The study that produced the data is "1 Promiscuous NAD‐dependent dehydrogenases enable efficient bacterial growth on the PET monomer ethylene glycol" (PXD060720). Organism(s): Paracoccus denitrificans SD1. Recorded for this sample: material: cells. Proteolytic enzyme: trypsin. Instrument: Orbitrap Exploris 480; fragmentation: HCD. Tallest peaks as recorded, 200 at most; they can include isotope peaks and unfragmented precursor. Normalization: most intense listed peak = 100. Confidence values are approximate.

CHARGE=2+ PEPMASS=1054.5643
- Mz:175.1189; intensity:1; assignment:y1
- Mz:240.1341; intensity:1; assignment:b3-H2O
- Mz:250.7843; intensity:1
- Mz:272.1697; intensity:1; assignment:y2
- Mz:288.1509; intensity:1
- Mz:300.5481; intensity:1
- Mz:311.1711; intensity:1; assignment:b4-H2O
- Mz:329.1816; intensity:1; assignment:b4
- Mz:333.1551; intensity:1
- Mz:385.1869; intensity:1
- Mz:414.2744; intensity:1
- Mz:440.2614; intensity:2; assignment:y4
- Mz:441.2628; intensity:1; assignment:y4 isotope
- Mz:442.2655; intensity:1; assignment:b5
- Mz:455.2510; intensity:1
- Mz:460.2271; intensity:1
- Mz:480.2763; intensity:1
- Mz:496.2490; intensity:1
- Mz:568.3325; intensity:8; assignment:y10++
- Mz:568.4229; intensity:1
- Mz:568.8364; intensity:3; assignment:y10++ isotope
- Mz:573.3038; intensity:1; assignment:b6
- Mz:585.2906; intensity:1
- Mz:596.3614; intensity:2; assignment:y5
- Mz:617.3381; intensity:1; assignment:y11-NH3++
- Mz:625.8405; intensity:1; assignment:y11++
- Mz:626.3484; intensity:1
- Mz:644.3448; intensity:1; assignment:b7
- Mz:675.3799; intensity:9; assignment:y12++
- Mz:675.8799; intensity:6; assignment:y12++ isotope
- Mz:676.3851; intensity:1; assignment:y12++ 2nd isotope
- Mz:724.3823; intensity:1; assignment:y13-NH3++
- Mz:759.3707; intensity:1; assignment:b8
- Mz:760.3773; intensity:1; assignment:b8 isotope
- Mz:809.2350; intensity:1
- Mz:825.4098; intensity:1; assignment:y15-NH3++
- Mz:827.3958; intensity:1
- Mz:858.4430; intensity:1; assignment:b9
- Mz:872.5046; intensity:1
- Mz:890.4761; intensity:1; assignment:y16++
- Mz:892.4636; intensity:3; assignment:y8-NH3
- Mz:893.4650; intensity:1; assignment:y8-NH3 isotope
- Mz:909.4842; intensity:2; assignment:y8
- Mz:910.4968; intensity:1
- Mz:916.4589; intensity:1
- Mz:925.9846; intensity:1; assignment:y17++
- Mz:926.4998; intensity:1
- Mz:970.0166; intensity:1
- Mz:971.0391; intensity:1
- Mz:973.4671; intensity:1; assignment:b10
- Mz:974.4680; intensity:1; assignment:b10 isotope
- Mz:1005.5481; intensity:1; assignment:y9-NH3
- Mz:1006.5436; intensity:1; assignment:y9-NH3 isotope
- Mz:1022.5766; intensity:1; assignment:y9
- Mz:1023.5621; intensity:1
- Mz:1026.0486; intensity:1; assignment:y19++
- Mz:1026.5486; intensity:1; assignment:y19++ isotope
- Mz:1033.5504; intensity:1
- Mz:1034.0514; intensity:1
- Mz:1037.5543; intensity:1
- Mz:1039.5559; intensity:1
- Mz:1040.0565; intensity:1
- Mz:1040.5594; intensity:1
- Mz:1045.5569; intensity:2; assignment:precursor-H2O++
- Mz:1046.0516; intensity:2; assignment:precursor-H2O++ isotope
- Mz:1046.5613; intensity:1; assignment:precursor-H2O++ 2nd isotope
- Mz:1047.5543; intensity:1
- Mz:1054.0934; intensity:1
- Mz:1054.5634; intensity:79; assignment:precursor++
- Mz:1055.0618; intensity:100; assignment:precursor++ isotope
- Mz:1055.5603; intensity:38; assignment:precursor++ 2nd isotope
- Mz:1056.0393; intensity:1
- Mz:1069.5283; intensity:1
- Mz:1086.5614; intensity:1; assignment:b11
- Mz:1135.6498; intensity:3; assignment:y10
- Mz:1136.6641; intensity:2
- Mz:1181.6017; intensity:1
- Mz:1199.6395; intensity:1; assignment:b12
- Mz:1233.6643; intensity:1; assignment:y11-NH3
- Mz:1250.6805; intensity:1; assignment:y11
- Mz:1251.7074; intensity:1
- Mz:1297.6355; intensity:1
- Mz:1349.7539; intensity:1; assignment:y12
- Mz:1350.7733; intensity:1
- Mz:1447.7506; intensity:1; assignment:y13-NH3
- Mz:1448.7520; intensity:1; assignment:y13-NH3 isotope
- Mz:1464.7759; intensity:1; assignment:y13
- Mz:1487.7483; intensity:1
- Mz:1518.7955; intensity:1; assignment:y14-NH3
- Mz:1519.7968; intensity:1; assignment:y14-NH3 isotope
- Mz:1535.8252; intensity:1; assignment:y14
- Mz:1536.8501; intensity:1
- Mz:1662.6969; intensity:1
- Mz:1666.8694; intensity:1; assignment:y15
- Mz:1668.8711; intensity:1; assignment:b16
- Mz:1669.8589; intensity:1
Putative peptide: GLSALMADVDLIPSERPAPR (confident, 99%)
Chemical formula: C91H154N26O29S | Matched intensity: 95% | Bonds covered: 15 of 19 | Source protein: ParB-like partition protein (Pden_0007, A1AXY0) | Location: 14-33